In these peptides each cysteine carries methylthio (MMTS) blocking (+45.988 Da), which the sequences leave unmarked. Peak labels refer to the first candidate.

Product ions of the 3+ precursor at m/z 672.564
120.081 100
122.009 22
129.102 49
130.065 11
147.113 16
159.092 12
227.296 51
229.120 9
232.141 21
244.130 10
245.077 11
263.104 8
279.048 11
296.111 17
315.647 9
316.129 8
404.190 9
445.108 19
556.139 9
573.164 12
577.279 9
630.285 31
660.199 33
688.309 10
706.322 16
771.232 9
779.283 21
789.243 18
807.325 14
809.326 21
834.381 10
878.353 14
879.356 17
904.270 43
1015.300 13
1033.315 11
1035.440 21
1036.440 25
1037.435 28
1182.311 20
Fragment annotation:
147.113  y1 +K
296.111  y2 +C
445.108  y3 +C
573.164  y4 +Q
660.199  y5 +S
789.243  y6 +E
904.270  y7 +D
1033.315  y8 +E
1182.311  y9 +C
263.104  b2 +FD
577.279  b4 +KW
706.322  b5 +E
834.381  b6 +Q
129.102  y1-H2O
556.139  y4-NH3
771.232  y6-H2O
1015.300  y8-H2O
688.309  b5-H2O
244.130  int(DK)
245.077  int(ED)
279.048  int(CE)
316.129  int(WE)
120.081  imm F
159.092  imm W
Shortlist:
1. FDKWEQCEDESQCCK, probability 99%
Molecular formula: C80H118N20O29S6; Theoretical neutral mass: 2014.6698 Da; Share of listed intensity explained: 59%; Bonds covered: 12 of 14; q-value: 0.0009; Observed mass: 2014.670 Da; Residues whose order the peaks leave open: F1-D2, K3-W4

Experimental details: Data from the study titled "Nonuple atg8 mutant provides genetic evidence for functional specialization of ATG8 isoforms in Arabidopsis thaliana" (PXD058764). Sampled organism(s): Arabidopsis thaliana. Sample conditions: strain: Col-0; material: seedlings, 7-day-old; extract: streptavidin pull-down of biotinylated proteins, on-bead trypsin digest. The protease used was trypsin. Which instrument and fragmentation? Orbitrap Exploris 480 and HCD.